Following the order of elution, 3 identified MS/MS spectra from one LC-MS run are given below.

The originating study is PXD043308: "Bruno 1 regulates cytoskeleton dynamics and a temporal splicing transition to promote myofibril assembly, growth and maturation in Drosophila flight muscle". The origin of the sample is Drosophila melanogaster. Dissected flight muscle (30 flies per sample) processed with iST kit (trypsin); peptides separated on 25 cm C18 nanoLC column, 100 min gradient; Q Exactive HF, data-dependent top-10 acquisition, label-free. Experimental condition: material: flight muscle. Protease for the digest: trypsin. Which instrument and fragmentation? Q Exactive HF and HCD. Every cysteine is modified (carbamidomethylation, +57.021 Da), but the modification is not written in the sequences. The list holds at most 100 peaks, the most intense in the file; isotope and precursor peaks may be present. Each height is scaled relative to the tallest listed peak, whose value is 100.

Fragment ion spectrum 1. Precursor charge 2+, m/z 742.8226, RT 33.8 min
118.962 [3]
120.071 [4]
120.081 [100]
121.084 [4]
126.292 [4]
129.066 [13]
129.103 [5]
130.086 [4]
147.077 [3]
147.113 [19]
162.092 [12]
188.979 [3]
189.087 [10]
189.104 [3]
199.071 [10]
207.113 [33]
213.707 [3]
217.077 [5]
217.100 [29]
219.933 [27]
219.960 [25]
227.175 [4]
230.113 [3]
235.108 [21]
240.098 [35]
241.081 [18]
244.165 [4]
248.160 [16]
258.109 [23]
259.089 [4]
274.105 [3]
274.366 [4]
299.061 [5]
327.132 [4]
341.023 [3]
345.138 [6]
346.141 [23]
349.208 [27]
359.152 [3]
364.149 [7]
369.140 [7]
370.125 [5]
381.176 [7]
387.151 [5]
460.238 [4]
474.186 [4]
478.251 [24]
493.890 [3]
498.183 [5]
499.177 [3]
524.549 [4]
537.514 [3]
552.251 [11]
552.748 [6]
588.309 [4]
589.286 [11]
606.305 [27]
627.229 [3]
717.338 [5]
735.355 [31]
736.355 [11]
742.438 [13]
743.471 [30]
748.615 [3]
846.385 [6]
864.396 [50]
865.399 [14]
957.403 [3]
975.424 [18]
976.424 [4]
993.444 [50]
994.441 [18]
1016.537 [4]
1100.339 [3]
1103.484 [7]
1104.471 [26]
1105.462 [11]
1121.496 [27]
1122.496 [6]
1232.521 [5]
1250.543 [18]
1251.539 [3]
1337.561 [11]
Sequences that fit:
1. FSEQEEEQETTK, 0.99
Backbone bonds with an ion: 11 of 11
Stretches of unproven order: none
Identified fragments: 147.113 [y1], 248.160 [y2], 349.208 [y3], 478.251 [y4], 606.305 [y5], 735.355 [y6], 864.396 [y7], 993.444 [y8], 1121.496 [y9], 1250.543 [y10], 1337.561 [y11], 235.108 [b2], 364.149 [b3], 129.103 [y1-H2O], 130.086 [y1-NH3], 460.238 [y4-H2O], 589.286 [y5-NH3], 717.338 [y6-H2O], 846.385 [y7-H2O], 975.424 [y8-H2O], 1103.484 [y9-H2O], 1104.471 [y9-NH3], 552.251 [y9-H2O^2+], 1232.521 [y10-H2O], 217.100 [b2-H2O], 346.141 [b3-H2O], 207.113 [a2], 230.113 [internal-EQ-CO], 240.098 [internal-EQ-H2O], 258.109 [internal-EQ], 327.132 [internal-SEQ-H2O], 345.138 [internal-SEQ], 369.140 [internal-EQE-H2O], 387.151 [internal-EQE], 474.186 [internal-SEQE], 120.081 [F immonium], 121.084 [F immonium isotope], 552.748 [y9-H2O^2+ isotope], 736.355 [y6 isotope], 865.399 [y7 isotope], 976.424 [y8-H2O isotope], 994.441 [y8 isotope], 1122.496 [y9 isotope], 1251.539 [y10 isotope]

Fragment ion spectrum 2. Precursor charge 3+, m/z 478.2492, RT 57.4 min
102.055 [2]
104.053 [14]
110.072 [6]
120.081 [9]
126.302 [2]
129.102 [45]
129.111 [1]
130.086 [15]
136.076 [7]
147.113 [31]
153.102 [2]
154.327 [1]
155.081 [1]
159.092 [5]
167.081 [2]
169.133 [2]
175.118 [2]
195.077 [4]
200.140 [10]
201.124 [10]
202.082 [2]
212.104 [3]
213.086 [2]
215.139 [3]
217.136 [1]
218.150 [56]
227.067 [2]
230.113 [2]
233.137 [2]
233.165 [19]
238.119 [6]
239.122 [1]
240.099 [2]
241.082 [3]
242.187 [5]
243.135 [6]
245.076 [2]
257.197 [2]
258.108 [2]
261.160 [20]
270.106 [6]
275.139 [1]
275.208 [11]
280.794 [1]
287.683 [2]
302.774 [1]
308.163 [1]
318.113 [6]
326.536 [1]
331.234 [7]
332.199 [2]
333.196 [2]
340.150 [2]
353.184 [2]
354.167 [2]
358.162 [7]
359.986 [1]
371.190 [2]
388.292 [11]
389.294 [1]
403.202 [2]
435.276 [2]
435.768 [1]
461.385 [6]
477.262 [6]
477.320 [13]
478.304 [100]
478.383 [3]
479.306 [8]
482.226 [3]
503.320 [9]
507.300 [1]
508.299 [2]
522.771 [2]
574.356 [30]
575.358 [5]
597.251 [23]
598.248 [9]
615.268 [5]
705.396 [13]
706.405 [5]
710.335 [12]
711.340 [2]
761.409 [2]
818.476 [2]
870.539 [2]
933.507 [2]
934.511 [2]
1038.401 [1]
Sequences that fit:
1. QELEDLMADIKK, 0.99
Backbone bonds with an ion: 10 of 11
Stretches of unproven order: Q1-E2
Identified fragments: 147.113 [y1], 275.208 [y2], 388.292 [y3], 503.320 [y4], 574.356 [y5], 287.683 [y5^2+], 705.396 [y6], 818.476 [y7], 933.507 [y8], 258.108 [b2], 371.190 [b3], 615.268 [b5], 129.102 [y1-H2O], 130.086 [y1-NH3], 257.197 [y2-H2O], 522.771 [y9-H2O^2+], 240.099 [b2-H2O], 241.082 [b2-NH3], 353.184 [b3-H2O], 354.167 [b3-NH3], 482.226 [b4-H2O], 597.251 [b5-H2O], 710.335 [b6-H2O], 230.113 [a2], 318.113 [internal-MAD], 340.150 [internal-LED-H2O], 358.162 [internal-LED], 102.055 [E immonium], 104.053 [M immonium], 389.294 [y3 isotope], 575.358 [y5 isotope], 706.405 [y6 isotope], 711.340 [b6-H2O isotope], 934.511 [y8 isotope]

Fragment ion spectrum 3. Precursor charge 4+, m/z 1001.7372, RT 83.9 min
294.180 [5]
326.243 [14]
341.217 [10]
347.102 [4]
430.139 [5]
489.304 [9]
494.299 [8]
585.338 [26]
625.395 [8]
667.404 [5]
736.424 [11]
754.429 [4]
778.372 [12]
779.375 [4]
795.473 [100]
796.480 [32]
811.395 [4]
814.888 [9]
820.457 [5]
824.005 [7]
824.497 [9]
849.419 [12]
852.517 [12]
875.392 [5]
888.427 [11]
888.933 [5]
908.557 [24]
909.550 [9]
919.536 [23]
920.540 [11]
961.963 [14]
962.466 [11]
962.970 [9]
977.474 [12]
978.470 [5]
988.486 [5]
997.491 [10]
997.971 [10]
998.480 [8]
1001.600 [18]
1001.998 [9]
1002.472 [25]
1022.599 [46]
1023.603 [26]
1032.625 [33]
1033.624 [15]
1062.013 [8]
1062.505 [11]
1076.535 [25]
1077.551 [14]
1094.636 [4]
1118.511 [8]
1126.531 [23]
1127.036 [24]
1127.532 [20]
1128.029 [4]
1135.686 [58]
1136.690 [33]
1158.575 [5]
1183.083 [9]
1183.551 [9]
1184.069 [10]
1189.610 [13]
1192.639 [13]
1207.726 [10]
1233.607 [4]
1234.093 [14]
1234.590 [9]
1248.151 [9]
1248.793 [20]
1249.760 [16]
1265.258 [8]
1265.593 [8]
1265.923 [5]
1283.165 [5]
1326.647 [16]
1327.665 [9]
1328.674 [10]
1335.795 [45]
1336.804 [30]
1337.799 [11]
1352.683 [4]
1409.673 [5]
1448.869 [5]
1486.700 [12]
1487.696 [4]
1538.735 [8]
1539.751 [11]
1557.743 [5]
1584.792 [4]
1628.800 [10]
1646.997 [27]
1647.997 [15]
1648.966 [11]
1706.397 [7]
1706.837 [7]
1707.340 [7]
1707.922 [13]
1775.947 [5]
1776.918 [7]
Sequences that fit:
1. VILLTNHGALCCGETIEEAFFAACHIVQACETQLK, 0.99
Backbone bonds with an ion: 21 of 34
Stretches of unproven order: V1-L3, L4-A9, G13-E14, C24-H25, C30-E31, T32-K35
Identified fragments: 489.304 [y4], 778.372 [y6], 849.419 [y7], 977.474 [y8], 1076.535 [y9], 1189.610 [y10], 1486.700 [y12], 1557.743 [y13], 1628.800 [y14], 814.888 [y14^2+], 888.427 [y15^2+], 961.963 [y16^2+], 997.491 [y17^2+], 1062.013 [y18^2+], 1126.531 [y19^2+], 1183.083 [y20^2+], 1233.607 [y21^2+], 1326.647 [y23^2+], 326.243 [b3], 919.536 [b9], 1032.625 [b10], 1192.639 [b11], 1352.683 [b12], 1538.735 [b14], 1539.751 [y13-H2O], 988.486 [y17-H2O^2+], 811.395 [b15-H2O^2+], 341.217 [internal-IVQ], 347.102 [internal-CGE], 779.375 [y6 isotope], 888.933 [y15^2+ isotope], 920.540 [b9 isotope], 962.466 [y16^2+ isotope], 962.970 [y16^2+ 2nd isotope], 978.470 [y8 isotope], 1033.624 [b10 isotope], 1127.036 [y19^2+ isotope], 1127.532 [y19^2+ 2nd isotope], 1128.029 [y19^2+ 3rd isotope], 1487.696 [y12 isotope]
Likely co-fragmented peptide: ILEPTLSILNLPLPIEAR, 2+, precursor 1001.60. Ions: 585.338 [y5], 667.404 [b6], 754.429 [b7], 795.473 [y7], 908.557 [y8], 1022.599 [y9], 1135.686 [y10], 1207.726 [b11], 1335.795 [y12]